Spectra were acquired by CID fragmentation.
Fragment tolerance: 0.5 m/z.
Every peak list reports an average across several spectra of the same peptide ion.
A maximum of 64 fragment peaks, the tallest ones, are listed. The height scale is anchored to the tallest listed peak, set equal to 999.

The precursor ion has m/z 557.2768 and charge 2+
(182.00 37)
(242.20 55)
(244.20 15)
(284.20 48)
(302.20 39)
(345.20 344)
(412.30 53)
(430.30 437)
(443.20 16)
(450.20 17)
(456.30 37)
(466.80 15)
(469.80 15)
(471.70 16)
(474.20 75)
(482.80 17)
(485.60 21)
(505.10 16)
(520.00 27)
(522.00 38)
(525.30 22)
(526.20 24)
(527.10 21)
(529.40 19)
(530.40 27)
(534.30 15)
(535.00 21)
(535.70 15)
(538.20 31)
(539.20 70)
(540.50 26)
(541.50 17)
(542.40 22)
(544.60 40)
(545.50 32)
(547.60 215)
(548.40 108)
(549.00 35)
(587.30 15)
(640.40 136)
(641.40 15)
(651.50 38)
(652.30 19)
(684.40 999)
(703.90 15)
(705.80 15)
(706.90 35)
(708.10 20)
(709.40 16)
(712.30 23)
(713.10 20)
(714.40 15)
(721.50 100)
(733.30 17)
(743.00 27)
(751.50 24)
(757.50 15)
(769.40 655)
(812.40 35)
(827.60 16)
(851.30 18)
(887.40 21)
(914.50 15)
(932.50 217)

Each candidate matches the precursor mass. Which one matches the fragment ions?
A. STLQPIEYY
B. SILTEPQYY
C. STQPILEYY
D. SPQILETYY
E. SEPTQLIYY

Option: A; peptide: STLQPIEYY. Matches (b and y ions) = 12 for A, 6 for B, 8 for C, 5 for D and 4 for E.

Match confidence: 0.99
Fragment ions: {"y_1": 182.00, "b_3-H2O": 284.20, "b_3": 302.20, "y_2": 345.20, "b_4-H2O": 412.30, "b_4": 430.30, "y_3-H2O": 456.30, "y_3": 474.20, "b_6": 640.40, "b_6 M+1": 641.40, "y_5": 684.40, "b_7-H2O": 751.50, "b_7": 769.40, "y_6": 812.40, "b_8": 932.50}